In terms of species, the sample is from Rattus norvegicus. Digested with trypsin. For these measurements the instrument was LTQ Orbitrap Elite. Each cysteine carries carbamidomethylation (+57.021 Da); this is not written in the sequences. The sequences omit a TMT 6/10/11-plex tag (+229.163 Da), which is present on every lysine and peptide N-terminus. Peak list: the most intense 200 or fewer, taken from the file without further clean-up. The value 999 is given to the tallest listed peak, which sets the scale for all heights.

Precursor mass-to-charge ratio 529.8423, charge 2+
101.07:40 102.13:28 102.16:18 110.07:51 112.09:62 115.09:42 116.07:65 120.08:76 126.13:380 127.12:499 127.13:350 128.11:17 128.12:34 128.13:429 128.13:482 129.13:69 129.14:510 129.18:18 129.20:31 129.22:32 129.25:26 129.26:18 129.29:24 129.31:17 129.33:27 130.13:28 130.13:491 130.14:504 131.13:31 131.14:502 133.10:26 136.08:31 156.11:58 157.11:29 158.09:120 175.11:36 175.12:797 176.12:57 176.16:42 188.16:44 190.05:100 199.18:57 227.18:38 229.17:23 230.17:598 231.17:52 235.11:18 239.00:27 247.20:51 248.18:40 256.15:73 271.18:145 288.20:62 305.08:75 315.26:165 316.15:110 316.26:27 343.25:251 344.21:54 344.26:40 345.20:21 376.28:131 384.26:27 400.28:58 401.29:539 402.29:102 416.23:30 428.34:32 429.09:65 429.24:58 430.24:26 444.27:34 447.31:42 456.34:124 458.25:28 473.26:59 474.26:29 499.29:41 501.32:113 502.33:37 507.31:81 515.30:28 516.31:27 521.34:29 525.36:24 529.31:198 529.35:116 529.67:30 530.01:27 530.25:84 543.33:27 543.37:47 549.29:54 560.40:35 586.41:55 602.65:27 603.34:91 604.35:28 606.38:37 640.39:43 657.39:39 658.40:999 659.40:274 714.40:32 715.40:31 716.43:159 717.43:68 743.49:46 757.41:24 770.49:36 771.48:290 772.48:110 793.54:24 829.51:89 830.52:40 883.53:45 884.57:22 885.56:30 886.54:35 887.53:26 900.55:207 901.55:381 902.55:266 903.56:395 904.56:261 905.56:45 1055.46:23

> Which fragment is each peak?
y1+: 175.12
y2+: 288.20
y3+: 401.29
y5+: 603.34
y6+: 716.43
b1+: 343.25
b2+: 456.34
b3+: 543.37
b4+: 658.40
b5+: 771.48
b6+: 884.57
y1-H2O+: 157.11
y1-NH3+: 158.09
y2-NH3+: 271.18
y3-NH3+: 384.26
y4-NH3+: 499.29
b3-H2O+: 525.36
b4-H2O+: 640.39
a1+: 315.26
a2+: 428.34
a5+: 743.49
int II-CO: 199.18
int II: 227.18
int ISD: 316.15
int ISDI: 429.24
immonium R-NH3: 112.09
cleaved tag: 230.17
reporter ion: 126.13
reporter ion: 127.12
reporter ion: 127.13
reporter ion: 128.12
reporter ion: 128.13
reporter ion: 128.13
reporter ion: 129.13
reporter ion: 129.14
reporter ion: 130.13
reporter ion: 130.13
reporter ion: 130.14
reporter ion: 131.13
reporter ion: 131.14
y1+ iso1: 176.12
cleaved tag iso1: 231.17
a1+ iso1: 316.26
b1+ iso1: 344.26
y3+ iso1: 402.29
int ISDI iso1: 430.24
y5+ iso1: 604.35
b4+ iso1: 659.40
y6+ iso1: 717.43
b5+ iso1: 772.48

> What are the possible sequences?
LISDIIR (95%)

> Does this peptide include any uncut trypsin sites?
None were missed.

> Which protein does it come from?
Glycerol-3-phosphate dehydrogenase [NAD(+)] (Gpd1l3, A6K532), residues 218 to 224 (other genes whose proteins hold it: 4).

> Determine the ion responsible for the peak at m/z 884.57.
m/z: 884.57 | Ion: b6+ | Description: the first 6 residues (LISDII), charge 1+